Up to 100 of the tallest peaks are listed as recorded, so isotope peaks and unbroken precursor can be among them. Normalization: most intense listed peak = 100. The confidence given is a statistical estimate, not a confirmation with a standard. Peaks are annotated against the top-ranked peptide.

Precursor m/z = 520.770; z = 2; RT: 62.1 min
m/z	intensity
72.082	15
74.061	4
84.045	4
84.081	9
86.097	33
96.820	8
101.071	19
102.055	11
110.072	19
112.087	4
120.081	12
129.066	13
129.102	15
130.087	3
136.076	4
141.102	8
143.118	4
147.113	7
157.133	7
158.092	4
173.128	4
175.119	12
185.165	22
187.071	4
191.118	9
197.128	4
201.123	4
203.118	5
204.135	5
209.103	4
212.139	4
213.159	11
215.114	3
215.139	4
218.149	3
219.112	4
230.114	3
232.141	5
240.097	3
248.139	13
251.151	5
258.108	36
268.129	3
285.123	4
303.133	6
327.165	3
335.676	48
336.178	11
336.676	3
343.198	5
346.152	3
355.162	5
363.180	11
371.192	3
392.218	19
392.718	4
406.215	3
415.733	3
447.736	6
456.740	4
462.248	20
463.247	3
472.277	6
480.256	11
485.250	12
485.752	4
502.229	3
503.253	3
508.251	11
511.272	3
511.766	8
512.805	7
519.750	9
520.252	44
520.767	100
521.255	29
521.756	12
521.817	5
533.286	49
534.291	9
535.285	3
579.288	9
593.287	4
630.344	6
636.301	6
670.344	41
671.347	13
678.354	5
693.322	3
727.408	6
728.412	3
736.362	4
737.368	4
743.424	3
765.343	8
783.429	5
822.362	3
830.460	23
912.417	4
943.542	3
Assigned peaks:
| m/z | ion |
|---|---|
| 175.12 | y1 +R |
| 232.14 | y2 +G |
| 363.18 | y3 +M |
| 462.25 | y4 +V |
| 533.29 | y5 +A |
| 670.34 | y6 +H |
| 335.68 | y6 2+ |
| 783.43 | y7 +I |
| 392.22 | y7 2+ |
| 456.74 | y8 2+ +E |
| 485.25 | y9 2+ +G |
| 129.07 | b2 +AG |
| 258.11 | b3 +E |
| 371.19 | b4 +I |
| 508.25 | b5 +H |
| 579.29 | b6 +A |
| 678.35 | b7 +V |
| 158.09 | y1-NH3 |
| 215.11 | y2-NH3 |
| 346.15 | y3-NH3 |
| 327.17 | y6-NH3 2+ |
| 447.74 | y8-H2O 2+ |
| 240.10 | b3-H2O |
| 101.07 | a2 |
| 230.11 | a3 |
| 343.20 | a4 |
| 480.26 | a5 |
| 511.77 | parent-H2O 2+ |
| 520.77 | parent 2+ |
| 187.07 | internal-GE |
| 209.10 | internal-HA |
| 251.15 | internal-IH |
| 72.08 | V immonium |
| 84.05 | E-H2O immonium |
| 86.10 | L/I immonium |
| 102.06 | E immonium |
| 110.07 | H immonium |
| 112.09 | R-NH3 immonium |
| 336.18 | y6 2+ M+1 |
| 336.68 | y6 2+ M+2 |
| 392.72 | y7 2+ M+1 |
| 463.25 | y4 M+1 |
| 485.75 | y9 2+ M+1 |
| 534.29 | y5 M+1 |
| 671.35 | y6 M+1 |
Possible identities: {"AGEIHAVMGR": "99%"}
Elemental formula: C43H73N15O13S | Bonds covered: 9 of 9

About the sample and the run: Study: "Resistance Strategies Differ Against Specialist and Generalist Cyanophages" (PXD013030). Recorded for this sample: organism: Synechococcus; treatment: uninfected. Proteins were cut into peptides with trypsin. Acquisition details: instrument Q Exactive, fragmentation HCD.